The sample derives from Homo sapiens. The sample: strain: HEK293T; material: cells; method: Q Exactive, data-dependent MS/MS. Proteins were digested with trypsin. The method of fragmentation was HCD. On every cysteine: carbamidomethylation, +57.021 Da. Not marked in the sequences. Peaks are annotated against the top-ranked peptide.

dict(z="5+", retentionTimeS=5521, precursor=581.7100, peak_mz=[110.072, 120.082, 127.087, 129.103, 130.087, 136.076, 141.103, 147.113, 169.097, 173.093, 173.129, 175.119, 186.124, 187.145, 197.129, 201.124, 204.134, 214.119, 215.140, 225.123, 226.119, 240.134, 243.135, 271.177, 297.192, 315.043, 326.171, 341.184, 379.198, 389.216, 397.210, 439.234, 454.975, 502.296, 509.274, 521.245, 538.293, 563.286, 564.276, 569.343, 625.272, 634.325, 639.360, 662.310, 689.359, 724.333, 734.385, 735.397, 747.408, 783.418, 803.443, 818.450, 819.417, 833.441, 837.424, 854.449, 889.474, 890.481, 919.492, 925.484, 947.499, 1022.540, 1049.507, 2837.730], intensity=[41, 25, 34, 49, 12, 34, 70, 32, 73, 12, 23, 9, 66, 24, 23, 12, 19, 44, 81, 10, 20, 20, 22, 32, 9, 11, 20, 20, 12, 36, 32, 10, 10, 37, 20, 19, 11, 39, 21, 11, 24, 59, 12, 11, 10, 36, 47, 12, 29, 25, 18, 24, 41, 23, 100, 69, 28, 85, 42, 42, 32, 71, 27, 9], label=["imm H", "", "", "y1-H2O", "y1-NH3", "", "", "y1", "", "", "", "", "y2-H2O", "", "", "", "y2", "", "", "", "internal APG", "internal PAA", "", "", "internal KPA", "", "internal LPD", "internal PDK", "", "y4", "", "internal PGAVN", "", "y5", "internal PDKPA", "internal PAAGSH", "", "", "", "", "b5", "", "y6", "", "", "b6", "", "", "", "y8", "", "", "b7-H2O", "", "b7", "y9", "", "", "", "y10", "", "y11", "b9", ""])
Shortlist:
#1 ESHRDVLPDKPAPGAVNVPAAGSHLGQGK	high, 90%
PTMs: none | Elemental formula: C125H202N40O40 | Precursor error: +4.6 ppm | Share of listed intensity explained: 44% | Backbone bonds with an ion: 13 of 28 | Source protein: G2 and S phase-expressed protein 1 (GTSE1, Q9NYZ3) | Precursor neutral mass: 2903.514 Da | Order not shown by the fragments: E1-D5, P8-D9, K10-V18, G22-S23, G26-Q27